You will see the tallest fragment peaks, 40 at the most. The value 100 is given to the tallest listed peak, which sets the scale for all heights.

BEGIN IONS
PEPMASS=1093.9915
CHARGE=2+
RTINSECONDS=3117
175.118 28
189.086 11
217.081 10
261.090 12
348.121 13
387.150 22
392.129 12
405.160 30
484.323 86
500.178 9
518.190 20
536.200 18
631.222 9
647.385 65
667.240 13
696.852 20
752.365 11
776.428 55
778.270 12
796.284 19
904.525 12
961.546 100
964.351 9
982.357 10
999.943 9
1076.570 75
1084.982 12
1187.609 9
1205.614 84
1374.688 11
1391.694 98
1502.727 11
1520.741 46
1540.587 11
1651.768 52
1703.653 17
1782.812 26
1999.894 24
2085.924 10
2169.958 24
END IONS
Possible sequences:
- TSSEMMEWEDGKEYPVIR	high, 99%
Elemental formula: C94H143N23O33S2 | Intensity explained: 90% | Source protein: Large ribosomal subunit protein bL31B (rpmE2, P66195) | Position in protein: 30-47 | Measured neutral mass: 2185.968 Da | Order not shown by the fragments: S3-E4, P15-I17
Annotation: 175.118 y1; 189.086 b2; 217.081 internal-SE; 261.090 internal-EM; 348.121 internal-SEM; 387.150 b4-H2O; 392.129 internal-EMM; 405.160 b4; 484.323 y4; 518.190 b5-H2O; 536.200 b5; 647.385 y5; 667.240 b6; 776.428 y6; 778.270 b7-H2O; 796.284 b7; 904.525 y7; 961.546 y8; 964.351 b8-H2O; 982.357 b8; 999.943 y16++; 1076.570 y9; 1084.982 prec-H2O++; 1187.609 y10-H2O; 1205.614 y10; 1391.694 y11; 1502.727 y12-H2O; 1520.741 y12; 1540.587 b13; 1651.768 y13; 1703.653 b14; 1782.812 y14; 2085.924 y17

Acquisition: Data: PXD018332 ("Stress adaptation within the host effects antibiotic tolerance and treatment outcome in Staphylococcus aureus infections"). Material from Staphylococcus aureus was analysed. The peptides come from proteins digested with trypsin. Instrument used: Q Exactive.